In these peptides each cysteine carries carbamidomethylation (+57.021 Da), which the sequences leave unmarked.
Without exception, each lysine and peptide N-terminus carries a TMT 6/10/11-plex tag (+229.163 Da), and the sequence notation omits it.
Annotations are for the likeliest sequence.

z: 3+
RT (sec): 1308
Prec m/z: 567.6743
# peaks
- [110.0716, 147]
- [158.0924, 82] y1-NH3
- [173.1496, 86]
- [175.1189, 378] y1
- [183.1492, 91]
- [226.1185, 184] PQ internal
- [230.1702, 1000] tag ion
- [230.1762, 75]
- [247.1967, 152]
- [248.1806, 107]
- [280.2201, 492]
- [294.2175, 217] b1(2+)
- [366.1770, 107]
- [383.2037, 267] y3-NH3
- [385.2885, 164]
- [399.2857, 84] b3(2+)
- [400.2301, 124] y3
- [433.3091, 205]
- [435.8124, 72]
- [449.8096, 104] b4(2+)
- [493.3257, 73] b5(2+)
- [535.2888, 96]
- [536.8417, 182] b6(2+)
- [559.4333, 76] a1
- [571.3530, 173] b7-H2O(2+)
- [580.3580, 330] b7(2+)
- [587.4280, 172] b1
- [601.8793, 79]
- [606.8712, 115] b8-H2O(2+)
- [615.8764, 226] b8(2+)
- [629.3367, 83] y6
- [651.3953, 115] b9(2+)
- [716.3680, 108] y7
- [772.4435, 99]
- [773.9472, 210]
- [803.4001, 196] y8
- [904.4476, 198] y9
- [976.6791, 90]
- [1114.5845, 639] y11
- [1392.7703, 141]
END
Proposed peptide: KPLTSSSAAPQR
Confidence: 90%
Other candidates: none
Modified residues: only the fixed ones
Precursor mass error: +1.4 ppm
Neutral mass: 1700.001 Da
Residues whose order the peaks leave open: P2-L3, P10-Q11

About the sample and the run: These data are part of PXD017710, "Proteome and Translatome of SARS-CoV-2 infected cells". Sample origin: Homo sapiens. Proteolytic enzyme: trypsin. Run on Q Exactive HF, fragmented with HCD.